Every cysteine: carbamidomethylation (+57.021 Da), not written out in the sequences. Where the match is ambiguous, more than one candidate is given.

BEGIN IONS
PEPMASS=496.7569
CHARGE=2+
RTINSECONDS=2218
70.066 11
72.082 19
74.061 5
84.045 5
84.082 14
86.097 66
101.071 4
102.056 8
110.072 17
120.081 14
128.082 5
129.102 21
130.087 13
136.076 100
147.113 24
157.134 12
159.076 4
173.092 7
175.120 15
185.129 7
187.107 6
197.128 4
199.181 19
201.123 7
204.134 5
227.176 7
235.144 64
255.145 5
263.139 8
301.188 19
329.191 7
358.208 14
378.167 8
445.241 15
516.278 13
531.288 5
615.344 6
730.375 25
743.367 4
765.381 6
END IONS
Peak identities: 147.113: y1 +K | 204.134: y2 +G | 301.188: y3 +P | 358.208: y4 +G | 445.241: y5 +S | 516.278: y6 +A | 615.344: y7 +V | 730.375: y8 +N[+0.9840] | 263.139: b2 +YV | 378.167: b3 +N[+0.9840] | 129.102: y1-H2O | 130.087: y1-NH3 | 187.107: y2-NH3 | 235.144: a2 | 159.076: int AS | 70.066: immonium P | 72.082: immonium V | 84.082: immonium K-NH3 | 136.076: immonium Y
Putative peptide: YVN[+0.9840]VASGPGK
How sure: 0.99
Modified residues: deamidation on N3 | Monoisotopic mass: 991.4975 Da | Precursor error: +1.8 ppm | Bond coverage: 8 of 9 | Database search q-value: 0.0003 | From protein: Ubiquitin-like domain-containing protein (fau-1, Q18231) | Residues the ladder does not order: Y1-V2

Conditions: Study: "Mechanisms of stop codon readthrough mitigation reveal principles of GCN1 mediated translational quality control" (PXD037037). Organisms in this study: Caenorhabditis elegans and Homo sapiens. Proteins were digested with trypsin. Fragment spectra were generated by HCD and measured on Q Exactive HF.